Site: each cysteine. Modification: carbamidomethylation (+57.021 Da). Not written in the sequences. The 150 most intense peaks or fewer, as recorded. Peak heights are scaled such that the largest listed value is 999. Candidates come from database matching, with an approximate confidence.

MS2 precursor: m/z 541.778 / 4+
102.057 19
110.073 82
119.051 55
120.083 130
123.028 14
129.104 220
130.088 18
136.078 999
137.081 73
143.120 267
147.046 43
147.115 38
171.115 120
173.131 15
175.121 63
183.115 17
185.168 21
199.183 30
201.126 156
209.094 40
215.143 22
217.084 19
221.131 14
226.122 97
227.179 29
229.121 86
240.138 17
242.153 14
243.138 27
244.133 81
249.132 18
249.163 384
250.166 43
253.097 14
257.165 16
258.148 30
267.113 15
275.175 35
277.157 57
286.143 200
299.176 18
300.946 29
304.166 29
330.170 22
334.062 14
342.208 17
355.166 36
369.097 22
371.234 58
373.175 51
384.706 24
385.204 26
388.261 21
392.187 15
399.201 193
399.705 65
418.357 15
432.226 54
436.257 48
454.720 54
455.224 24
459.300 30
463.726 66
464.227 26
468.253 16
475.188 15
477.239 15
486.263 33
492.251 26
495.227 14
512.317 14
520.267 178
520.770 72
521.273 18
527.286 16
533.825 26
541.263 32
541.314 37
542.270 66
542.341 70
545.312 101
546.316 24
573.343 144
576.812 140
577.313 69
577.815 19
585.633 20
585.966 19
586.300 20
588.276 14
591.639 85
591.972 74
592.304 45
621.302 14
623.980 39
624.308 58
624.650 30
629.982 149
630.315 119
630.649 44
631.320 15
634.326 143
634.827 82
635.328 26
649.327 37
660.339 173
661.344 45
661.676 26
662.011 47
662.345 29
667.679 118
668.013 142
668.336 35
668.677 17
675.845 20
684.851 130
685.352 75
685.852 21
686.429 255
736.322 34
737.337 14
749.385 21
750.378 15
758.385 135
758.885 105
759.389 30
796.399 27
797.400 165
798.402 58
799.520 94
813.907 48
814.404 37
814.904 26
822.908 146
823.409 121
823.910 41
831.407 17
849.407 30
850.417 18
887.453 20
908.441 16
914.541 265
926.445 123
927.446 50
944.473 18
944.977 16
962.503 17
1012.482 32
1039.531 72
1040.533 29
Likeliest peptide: YLDKEFTDILEHDLQER
How sure: confident, 99%
Monoisotopic mass: 2163.0484 Da
Share of listed intensity explained: 68%
Cleavages seen: 16 of 16
Taxon: Carnobacterium maltaromaticum
Neutral mass: 2163.083 Da
Fragment ions: imm E = 102.06 | imm H = 110.07 | imm F = 120.08 | imm Y = 136.08 | imm Y M+1 = 137.08 | y1 = 175.12 | int(IL-CO) = 199.18 | int(LD-CO) = 201.13 | int(LE-CO) = 215.14 | int(TD) = 217.08 | int(IL) = 227.18 | int(LD) = 229.12 | int(KE-H2O) = 240.14 | int(LQ) = 242.15 | int(LE) = 243.14 | int(DK) = 244.13 | a2 = 249.16 | a2 M+1 = 250.17 | int(HD) = 253.10 | int(KE) = 258.15 | int(EH) = 267.11 | b2 = 277.16 | y2 = 304.17 | int(TDI) = 330.17 | int(DIL) = 342.21 | int(DKE-H2O) = 355.17 | int(DKE) = 373.18 | b3 = 392.19 | y6++ = 399.20 | y6++ M+1 = 399.71 | y3 = 432.23 | y7-H2O++ = 454.72 | y7-H2O++ M+1 = 455.22 | y7++ = 463.73 | y7++ M+1 = 464.23 | int(FTDI) = 477.24 | int(LDKE) = 486.26 | int(LEHD) = 495.23 | y8++ = 520.27 | y8++ M+1 = 520.77 | y8++ M+2 = 521.27 | y4 = 545.31 | y4 M+1 = 546.32 | y9++ = 576.81 | y9++ M+1 = 577.31 | y9++ M+2 = 577.82 | y14+++ = 591.64 | y14+++ M+1 = 591.97 | y14+++ M+2 = 592.30 | y15+++ = 629.98 | y15+++ M+1 = 630.32 | y15+++ M+2 = 630.65 | y10++ = 634.33 | y10++ M+1 = 634.83 | y10++ M+2 = 635.33 | b5 = 649.33 | y5 = 660.34 | y5 M+1 = 661.34 | y5 M+2 = 662.35 | y16+++ = 667.68 | y16+++ M+1 = 668.01 | y11-H2O++ = 675.85 | y11++ = 684.85 | y11++ M+1 = 685.35 | y11++ M+2 = 685.85 | y12-H2O++ = 749.39 | y12++ = 758.39 | y12++ M+1 = 758.89 | y12++ M+2 = 759.39 | b6 = 796.40 | y6 = 797.40 | y6 M+1 = 798.40 | y13-H2O++ = 813.91 | y13-H2O++ M+1 = 814.40 | y13-H2O++ M+2 = 814.90 | y13++ = 822.91 | y13++ M+1 = 823.41 | y13++ M+2 = 823.91 | y7-H2O = 908.44 | y7 = 926.45 | y7 M+1 = 927.45 | y15++ = 944.47 | y15++ M+1 = 944.98 | b8 = 1012.48 | y8 = 1039.53 | y8 M+1 = 1040.53

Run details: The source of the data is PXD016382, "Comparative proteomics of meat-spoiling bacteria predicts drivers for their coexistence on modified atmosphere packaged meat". Experimental condition: material: bacterial cells; medium: meat simulation medium; time: exponential growth phase. Proteolysis: trypsin. These are HCD spectra acquired on Q Exactive HF-X.